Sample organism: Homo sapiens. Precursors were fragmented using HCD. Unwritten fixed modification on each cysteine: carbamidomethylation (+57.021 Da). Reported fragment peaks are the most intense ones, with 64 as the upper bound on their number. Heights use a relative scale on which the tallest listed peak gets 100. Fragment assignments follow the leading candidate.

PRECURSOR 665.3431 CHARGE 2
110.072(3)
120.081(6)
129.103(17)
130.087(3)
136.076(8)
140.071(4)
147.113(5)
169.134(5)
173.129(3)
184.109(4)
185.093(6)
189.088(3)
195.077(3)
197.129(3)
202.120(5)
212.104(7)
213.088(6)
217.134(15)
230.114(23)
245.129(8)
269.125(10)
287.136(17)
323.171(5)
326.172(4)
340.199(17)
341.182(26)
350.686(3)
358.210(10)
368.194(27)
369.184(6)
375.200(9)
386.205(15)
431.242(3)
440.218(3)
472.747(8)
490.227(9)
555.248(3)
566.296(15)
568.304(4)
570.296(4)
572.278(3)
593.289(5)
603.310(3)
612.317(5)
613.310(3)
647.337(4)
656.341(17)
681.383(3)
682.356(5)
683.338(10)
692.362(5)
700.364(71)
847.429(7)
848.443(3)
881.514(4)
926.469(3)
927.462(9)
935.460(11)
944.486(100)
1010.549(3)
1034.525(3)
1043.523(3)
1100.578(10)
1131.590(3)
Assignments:
ion	m/z
y1	147.113
y3	375.200
y4	490.227
y5	603.310
y6	700.364
y6^2	350.686
y7	847.429
y8	944.486
y8^2	472.747
y10	1100.578
b2	230.114
b3	287.136
b4	386.205
y1-18	129.103
y1-17	130.087
y6-18	682.356
y6-17	683.338
y8-18	926.469
y8-17	927.462
b2-18	212.104
b2-17	213.088
b3-18	269.125
b4-18	368.194
b6-18	612.317
a2	202.120
a4	358.210
p-18^2	656.341
internal VP-28	169.134
internal VP	197.129
internal PF-28	217.134
internal PF	245.129
internal PLD	326.172
internal PLDN	440.218
internal PFPLD	570.296
immonium F	120.081
Likeliest peptide: QTGVPFPLDNNK
Confidence: 0.99
Mods: none
Calculated monoisotopic mass: 1328.6725 Da
Matched intensity: 74%
Protein: Interleukin-17 receptor B (IL17RB, Q9NRM6)
Location: 273-284
Organism: Homo sapiens
Observed mass: 1328.672 Da
Order not fixed by the main ion series: Q1-T2